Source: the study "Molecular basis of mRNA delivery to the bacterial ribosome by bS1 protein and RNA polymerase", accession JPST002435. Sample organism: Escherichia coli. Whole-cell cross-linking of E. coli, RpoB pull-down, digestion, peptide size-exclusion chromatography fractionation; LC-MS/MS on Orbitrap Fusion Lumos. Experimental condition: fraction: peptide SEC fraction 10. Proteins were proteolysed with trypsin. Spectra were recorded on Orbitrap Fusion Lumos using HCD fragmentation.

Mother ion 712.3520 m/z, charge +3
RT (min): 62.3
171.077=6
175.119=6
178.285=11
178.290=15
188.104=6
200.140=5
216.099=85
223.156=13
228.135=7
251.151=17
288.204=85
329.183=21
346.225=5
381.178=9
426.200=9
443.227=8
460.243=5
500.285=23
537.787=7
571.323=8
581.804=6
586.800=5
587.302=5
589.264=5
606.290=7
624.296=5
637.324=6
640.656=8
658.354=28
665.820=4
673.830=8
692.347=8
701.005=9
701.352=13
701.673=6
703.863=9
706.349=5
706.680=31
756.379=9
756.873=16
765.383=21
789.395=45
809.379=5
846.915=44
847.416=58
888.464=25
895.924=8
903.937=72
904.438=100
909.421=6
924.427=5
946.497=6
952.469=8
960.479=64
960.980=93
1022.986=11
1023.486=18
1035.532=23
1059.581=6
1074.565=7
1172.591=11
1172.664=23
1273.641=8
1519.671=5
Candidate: TNLNYQQTHFVMSAPDIR
Chance of being right: 0.99
Not ruled out: none close
PTMs: none | Molecular formula: C93H143N27O29S | Monoisotopic mass: 2134.0266 Da | Intensity explained: 82% | Backbone bonds with an ion: 15 of 17 | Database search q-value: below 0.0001 | Measured neutral mass: 2134.034 Da
Ions assigned:
175.119: y1
188.104: a2
200.140: int NL-CO
216.099: b2
228.135: int NL
288.204: y2
329.183: b3
426.200: b4-NH3
443.227: b4
500.285: y4
571.323: y5
586.800: y10++
587.302: y10++ isotope
589.264: b5-NH3
606.290: b5
624.296: b10++
637.324: y11++
640.656: y16+++
658.354: y6
673.830: b11++
692.347: y12-H2O++
701.352: y12++
706.349: p-H2O+++
706.680: p-NH3+++
756.379: y13-H2O++
756.873: y13-NH3++
765.383: y13++
789.395: y7
809.379: b14-H2O++
846.915: y14++
847.416: y14++ isotope
888.464: y8
903.937: y15++
904.438: y15++ isotope
924.427: b16++
960.479: y16++
960.980: y16++ isotope
1035.532: y9
1172.591: y10
1273.641: y11